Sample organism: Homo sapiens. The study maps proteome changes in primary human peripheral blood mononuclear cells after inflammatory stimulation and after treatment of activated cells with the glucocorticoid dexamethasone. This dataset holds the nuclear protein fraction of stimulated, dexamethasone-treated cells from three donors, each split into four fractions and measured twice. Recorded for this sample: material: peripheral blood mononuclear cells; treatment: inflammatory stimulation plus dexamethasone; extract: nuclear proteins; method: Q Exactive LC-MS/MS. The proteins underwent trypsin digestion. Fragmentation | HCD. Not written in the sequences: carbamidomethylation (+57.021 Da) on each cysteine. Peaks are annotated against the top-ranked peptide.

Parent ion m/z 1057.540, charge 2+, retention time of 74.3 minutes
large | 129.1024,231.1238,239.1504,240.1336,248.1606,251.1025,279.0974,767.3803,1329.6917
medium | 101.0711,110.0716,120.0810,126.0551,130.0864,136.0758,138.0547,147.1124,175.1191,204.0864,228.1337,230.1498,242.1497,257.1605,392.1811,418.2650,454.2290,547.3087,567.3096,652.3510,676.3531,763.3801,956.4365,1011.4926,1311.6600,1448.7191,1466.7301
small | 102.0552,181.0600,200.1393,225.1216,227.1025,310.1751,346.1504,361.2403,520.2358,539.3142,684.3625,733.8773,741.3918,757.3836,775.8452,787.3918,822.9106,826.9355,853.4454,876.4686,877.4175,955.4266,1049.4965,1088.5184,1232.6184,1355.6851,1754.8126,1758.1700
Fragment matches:
mz,ion
147.1124,y1+
248.1606,y2+
361.2403,y3+
418.2650,y4+
547.3087,y5+
676.3531,y6+
763.3801,y7+
876.4686,y8+
1232.6184,y11+
1329.6917,y12+
1466.7301,y13+
733.8773,y13++
279.0974,b2+
392.1811,b3+
520.2358,b4+
1011.4926,b8+
877.4175,b15++
129.1024,y1-H2O+
130.0864,y1-NH3+
230.1498,y2-H2O+
1311.6600,y12-H2O+
1448.7191,y13-H2O+
853.4454,y15-NH3++
767.3803,b6-H2O+
251.1025,a2+
200.1393,internal LN-CO
227.1025,internal PE
228.1337,internal LN
242.1497,internal IQ
257.1605,internal QK
454.2290,internal PELN
567.3096,internal PELNI
101.0711,immonium Q
102.0552,immonium E
110.0716,immonium H
136.0758,immonium Y
Interpretation: DYIQKHPELNISEEGITK (prob. 99%)
Theoretical neutral mass: 2113.0691 Da | Taxon: Homo sapiens | Order not fixed by the main ion series: D1-Y2, L9-N10